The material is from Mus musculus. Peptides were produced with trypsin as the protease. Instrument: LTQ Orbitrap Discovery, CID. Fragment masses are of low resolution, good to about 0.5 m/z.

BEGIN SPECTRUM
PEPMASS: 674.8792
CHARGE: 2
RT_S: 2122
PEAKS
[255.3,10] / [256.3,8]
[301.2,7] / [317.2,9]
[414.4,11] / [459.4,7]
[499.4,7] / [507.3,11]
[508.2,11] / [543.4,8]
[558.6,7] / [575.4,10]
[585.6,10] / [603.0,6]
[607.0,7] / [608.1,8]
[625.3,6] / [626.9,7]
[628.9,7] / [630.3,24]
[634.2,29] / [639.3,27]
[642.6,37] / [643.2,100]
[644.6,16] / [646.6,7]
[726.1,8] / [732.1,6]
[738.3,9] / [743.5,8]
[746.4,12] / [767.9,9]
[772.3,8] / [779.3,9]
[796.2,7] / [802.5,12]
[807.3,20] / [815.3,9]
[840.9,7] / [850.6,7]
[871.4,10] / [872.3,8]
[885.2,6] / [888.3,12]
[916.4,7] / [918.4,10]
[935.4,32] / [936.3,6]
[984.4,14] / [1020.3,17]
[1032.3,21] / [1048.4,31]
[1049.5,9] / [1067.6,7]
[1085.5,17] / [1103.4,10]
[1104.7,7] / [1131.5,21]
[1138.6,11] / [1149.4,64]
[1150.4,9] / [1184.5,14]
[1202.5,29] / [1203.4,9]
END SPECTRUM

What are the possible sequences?
AKTIQM[Oxidation]LTEAVK
P(correct): 0.99

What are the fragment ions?
317.2 y3, 807.3 y7, 935.4 y8, 1048.4 y9, 1149.4 y10, 575.4 y10^2+, 639.3 y11^2+, 301.2 b3, 414.4 b4, 802.5 b7, 1032.3 b9, 1103.4 b10, 1202.5 b11, 643.2 y6-NH3, 918.4 y8-NH3, 1131.5 y10-H2O, 885.2 b8-H2O, 1085.5 b10-H2O, 1184.5 b11-H2O, 936.3 y8 iso1, 1049.5 y9 iso1, 1150.4 y10 iso1, 1203.4 b11 iso1

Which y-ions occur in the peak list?
y3, y7, y8, y9, y10 and y11.

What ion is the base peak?
The ion y6-NH3 accounts for m/z 643.2: the last 6 residues (LTEAVK), charge 1+ after loss of ammonia.

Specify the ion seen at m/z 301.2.
Ion b3 is the peak at m/z 301.2: the first 3 residues (AKT), charge 1+.